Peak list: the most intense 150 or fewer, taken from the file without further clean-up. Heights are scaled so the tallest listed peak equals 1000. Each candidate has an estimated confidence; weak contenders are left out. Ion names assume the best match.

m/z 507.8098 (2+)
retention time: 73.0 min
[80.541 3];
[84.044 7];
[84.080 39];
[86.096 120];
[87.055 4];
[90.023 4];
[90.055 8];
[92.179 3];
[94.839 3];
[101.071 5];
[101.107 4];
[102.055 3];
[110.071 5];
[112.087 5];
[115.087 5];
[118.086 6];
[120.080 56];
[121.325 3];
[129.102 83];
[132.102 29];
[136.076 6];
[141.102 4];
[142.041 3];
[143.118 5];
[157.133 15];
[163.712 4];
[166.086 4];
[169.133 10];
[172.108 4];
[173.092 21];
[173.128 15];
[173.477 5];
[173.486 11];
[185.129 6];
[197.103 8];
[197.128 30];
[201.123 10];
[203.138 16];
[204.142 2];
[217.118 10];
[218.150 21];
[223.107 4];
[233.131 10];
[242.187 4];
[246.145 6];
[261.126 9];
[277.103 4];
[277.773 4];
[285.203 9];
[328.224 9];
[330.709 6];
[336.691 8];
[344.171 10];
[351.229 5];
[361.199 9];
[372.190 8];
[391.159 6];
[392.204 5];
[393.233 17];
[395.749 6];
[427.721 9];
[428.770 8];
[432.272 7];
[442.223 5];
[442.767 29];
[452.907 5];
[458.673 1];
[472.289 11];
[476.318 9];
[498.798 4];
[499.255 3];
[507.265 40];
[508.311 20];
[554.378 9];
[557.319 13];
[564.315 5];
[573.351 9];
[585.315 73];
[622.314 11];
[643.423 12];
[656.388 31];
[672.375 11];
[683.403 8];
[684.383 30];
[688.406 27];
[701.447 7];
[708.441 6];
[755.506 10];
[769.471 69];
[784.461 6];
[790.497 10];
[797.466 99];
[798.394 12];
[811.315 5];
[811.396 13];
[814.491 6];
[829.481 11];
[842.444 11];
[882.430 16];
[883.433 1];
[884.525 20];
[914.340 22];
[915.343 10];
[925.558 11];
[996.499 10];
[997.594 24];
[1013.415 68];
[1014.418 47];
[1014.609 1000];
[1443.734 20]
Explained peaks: y_1+ = 90.06, y_2+ = 218.15, y_6+ = 643.42, y_7+ = 790.50, y_7++ = 395.75, b_3+ = 372.19, b_5+ = 585.32, b_6+ = 684.38, b_7+ = 797.47, b_8+ = 925.56, y_2-NH3+ = 201.12, a_1+ = 84.04, a_2+ = 197.13, a_5+ = 557.32, a_6+ = 656.39, a_7+ = 769.47, precursor-H2O++ = 498.80, precursor+ = 1014.61, FGR internal = 361.20, immonium K-NH3 = 84.08, immonium L/I = 86.10, immonium Q = 101.07, immonium K = 101.11, immonium R-NH3 = 112.09, immonium F = 120.08
Candidate sequences:
#1 (pyro)-QLFGRVIKA (confidence 99%)
Modified residues: cyclisation to pyroglutamate on the N-terminus
Formula: C48H79N13O11
Error: +2.8 ppm
Share of listed intensity explained: 63%
Backbone bonds with an ion: 6 of 8
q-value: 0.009
Species: Homo sapiens

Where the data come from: The sample derives from Homo sapiens. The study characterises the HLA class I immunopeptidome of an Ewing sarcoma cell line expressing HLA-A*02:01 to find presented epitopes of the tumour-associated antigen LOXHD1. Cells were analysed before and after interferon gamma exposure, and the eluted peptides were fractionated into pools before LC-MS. Conditions of this sample: run type: fraction series; strain: SK-N-MC expressing HLA-A*02:01; material: cells; health: Ewing sarcoma; treatment: untreated; extract: HLA class I peptides (bb7.2 immunoprecipitation); fraction: 1. The peptides were not produced by a protease digestion step. Instrument | Orbitrap Fusion.